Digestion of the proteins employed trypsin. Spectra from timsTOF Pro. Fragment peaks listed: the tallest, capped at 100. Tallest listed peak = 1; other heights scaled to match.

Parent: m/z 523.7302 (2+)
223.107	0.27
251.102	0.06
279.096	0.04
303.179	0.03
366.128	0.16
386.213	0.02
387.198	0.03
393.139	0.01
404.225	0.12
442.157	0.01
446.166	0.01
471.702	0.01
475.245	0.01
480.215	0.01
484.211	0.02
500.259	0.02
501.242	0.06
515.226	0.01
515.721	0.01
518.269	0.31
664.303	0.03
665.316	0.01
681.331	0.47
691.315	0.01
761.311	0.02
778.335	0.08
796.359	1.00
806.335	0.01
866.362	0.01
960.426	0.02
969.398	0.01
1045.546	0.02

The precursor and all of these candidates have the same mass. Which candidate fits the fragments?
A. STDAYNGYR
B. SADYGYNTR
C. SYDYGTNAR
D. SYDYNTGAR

Pick D, SYDYNTGAR.

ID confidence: 0.99
Ions assigned:
796.359,y7
681.331,y6
518.269,y5
223.107,a2
366.128,b3
404.225,y4
251.102,b2
501.242,y5-NH3
279.096,internal-YD
387.198,y4-NH3
303.179,y3
664.303,y6-NH3
500.259,y5-H2O
386.213,y4-H2O
393.139,internal-DYN
480.215,y8²⁺
471.702,y8-NH3²⁺